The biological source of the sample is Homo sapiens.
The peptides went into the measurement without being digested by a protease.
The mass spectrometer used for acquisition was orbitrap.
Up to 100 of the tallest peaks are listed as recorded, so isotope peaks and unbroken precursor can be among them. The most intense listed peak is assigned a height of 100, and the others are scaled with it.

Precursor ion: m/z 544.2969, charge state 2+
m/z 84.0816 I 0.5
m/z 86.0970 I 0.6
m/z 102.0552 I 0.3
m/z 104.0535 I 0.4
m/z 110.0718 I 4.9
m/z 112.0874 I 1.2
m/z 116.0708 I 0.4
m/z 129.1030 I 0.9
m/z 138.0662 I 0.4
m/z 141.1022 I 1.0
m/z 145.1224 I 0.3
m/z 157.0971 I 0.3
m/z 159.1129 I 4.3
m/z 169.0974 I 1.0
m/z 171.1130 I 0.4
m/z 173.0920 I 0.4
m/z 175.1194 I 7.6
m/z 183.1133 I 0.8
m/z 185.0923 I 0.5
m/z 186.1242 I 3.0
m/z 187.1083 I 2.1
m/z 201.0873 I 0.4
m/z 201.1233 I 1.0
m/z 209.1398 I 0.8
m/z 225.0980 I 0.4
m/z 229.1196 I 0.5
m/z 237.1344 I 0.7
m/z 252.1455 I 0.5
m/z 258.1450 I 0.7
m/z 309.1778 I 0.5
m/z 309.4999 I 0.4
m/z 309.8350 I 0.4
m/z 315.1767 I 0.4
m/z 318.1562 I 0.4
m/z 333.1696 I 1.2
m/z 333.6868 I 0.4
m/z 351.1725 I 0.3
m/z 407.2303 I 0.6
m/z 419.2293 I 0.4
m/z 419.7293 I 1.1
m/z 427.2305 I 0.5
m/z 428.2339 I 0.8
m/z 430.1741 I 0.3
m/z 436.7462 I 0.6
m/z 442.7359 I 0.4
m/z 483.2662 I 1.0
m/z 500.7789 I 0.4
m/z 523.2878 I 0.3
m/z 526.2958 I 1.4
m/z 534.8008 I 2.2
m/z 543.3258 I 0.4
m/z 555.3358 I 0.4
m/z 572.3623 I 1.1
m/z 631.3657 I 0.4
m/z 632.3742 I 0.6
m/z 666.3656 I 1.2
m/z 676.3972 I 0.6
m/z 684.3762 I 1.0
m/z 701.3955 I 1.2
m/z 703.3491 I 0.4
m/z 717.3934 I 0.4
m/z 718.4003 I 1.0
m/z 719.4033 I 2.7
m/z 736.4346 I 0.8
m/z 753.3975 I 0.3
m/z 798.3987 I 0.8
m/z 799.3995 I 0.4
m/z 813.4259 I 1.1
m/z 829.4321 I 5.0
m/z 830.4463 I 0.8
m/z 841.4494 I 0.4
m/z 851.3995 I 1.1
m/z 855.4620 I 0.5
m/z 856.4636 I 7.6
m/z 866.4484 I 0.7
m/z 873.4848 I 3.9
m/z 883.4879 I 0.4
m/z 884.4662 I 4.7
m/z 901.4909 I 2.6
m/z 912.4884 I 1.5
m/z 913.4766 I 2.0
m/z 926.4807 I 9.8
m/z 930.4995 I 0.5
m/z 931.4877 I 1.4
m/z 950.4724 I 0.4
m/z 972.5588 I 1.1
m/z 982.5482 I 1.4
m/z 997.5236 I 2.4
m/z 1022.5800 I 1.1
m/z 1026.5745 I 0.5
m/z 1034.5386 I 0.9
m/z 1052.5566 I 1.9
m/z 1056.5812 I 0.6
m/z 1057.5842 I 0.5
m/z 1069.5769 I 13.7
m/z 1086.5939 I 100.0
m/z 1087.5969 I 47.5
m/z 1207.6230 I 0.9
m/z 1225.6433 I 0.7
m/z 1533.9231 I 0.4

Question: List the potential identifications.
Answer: SVAEEQIRR [high, 99%]

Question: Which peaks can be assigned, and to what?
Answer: 86.10 [imm L/I] | 102.06 [imm E] | 112.09 [imm R-17] | 159.11 [a2] | 169.10 [b2-18] | 175.12 [y1] | 187.11 [b2] | 258.15 [b3] | 442.74 [y7-17^2+] | 500.78 [y8^2+] | 555.34 [y4-17] | 572.36 [y4] | 684.38 [y5-17] | 813.43 [y6-17] | 830.45 [y6] | 883.49 [y7-18] | 884.47 [y7-17] | 901.49 [y7] | 913.48 [b8] | 982.55 [y8-18]

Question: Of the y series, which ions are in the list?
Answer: y1, y4, y6, y7 and y8.